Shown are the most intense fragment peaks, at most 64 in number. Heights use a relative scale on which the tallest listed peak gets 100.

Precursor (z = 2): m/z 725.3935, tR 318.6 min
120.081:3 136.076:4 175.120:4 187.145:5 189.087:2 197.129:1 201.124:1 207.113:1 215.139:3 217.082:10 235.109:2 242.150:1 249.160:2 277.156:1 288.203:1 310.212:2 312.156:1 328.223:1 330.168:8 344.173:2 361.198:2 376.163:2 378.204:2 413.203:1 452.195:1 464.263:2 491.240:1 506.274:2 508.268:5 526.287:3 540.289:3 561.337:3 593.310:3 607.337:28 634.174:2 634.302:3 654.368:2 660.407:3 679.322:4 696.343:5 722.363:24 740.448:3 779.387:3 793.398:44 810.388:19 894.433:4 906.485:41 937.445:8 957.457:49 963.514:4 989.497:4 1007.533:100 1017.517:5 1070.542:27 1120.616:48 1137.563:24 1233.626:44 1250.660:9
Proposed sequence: SELLTLADVFWR
Estimated probability: 0.99
Mods: none
Calculated mass: 1448.7664 Da
Precursor error: +4.2 ppm
Matched intensity: 57%
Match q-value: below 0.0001
Protein: Uncharacterized protein (BN1205_075480, V4ZEE5)
Protein positions: 2683-2694
Protein's organism: Toxoplasma gondii
Neutral mass: 1448.772 Da
Order not shown by the fragments: S1-E2
Ion assignments:
y1	175.120
y2	361.198
y3	508.268
y4	607.337
y5	722.363
y6	793.398
y7	906.485
y8	1007.533
y9	1120.616
b2	217.082
b3	330.168
y2-NH3	344.173
y3-NH3	491.240
b3-H2O	312.156
b5-H2O	526.287
a2	189.087
LT-CO internal	187.145
LT-H2O internal	197.129
LT internal	215.139
LLT-H2O internal	310.212
LLT internal	328.223
imm(F)	120.081

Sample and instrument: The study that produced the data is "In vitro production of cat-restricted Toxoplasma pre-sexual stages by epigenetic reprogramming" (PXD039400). The study's record names Homo sapiens and Toxoplasma gondii RH. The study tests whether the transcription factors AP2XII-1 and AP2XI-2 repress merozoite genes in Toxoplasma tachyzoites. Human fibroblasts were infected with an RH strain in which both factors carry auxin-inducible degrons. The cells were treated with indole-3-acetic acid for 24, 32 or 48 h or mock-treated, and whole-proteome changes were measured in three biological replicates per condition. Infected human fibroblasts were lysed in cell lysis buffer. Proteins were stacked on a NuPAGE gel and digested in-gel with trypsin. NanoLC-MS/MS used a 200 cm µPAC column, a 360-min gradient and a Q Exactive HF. The sample: strain: RH AP2XII-1 mAID / AP2XI-2 mAID; material: infected human foreskin fibroblast cells; genotype: AP2XII-1 and AP2XI-2 conditional double knockdown (auxin-inducible degron); treatment: indole-3-acetic acid (AP2 depletion); time: 48 h; medium: DMEM with 10% fetal bovine serum. enzyme=trypsin. The peptides were measured on Q Exactive HF.